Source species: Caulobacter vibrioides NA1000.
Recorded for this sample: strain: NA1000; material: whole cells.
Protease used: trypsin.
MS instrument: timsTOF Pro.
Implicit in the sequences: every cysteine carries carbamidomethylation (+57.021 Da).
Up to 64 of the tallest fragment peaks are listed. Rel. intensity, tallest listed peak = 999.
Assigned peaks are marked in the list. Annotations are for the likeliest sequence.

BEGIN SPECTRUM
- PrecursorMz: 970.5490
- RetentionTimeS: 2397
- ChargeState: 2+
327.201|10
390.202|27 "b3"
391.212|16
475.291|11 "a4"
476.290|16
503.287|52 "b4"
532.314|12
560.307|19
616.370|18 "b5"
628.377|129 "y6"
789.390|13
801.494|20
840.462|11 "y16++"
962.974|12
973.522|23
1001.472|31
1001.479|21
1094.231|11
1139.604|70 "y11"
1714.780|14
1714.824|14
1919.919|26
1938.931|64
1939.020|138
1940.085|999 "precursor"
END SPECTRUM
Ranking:
1. FLEILGKPVAEDPATAIR, 90%
Mods: none; Elemental formula: C89H146N22O26; Error: +2.9 ppm; Intensity explained: 74%; Cleavages seen: 6 of 17; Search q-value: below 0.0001; Observed mass: 1939.083 Da